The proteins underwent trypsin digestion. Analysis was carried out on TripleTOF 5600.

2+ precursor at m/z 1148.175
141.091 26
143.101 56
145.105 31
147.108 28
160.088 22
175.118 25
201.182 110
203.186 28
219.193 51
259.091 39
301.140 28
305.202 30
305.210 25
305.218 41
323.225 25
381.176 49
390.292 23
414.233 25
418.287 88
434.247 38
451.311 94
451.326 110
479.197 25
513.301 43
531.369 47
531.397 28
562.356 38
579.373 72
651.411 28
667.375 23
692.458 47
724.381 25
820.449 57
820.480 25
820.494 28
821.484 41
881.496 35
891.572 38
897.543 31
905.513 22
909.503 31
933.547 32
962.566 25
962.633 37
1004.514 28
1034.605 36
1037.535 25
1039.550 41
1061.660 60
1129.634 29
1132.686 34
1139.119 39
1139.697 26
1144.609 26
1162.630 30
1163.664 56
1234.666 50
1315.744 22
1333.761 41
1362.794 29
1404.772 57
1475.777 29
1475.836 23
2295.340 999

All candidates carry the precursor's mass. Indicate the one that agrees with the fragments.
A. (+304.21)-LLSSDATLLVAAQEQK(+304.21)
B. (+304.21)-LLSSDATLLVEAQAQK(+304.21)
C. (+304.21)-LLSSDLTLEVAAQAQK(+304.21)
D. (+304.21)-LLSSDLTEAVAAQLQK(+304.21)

D, which is (+304.21)-LLSSDLTEAVAAQLQK(+304.21).

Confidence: 99%
Assignments:
- 451.31: y1
- 579.37: y2
- 692.46: y3
- 891.57: y5
- 1061.66: y7
- 1132.69: y8
- 1362.79: y10
- 820.48: b5
- 933.55: b6
- 1034.61: b7
- 1163.66: b8
- 1234.67: b9
- 1333.76: b10
- 1404.77: b11
- 1475.84: b12
- 562.36: y2-NH3
- 1315.74: b10-H2O
- 2295.34: p
- 305.21: intact tag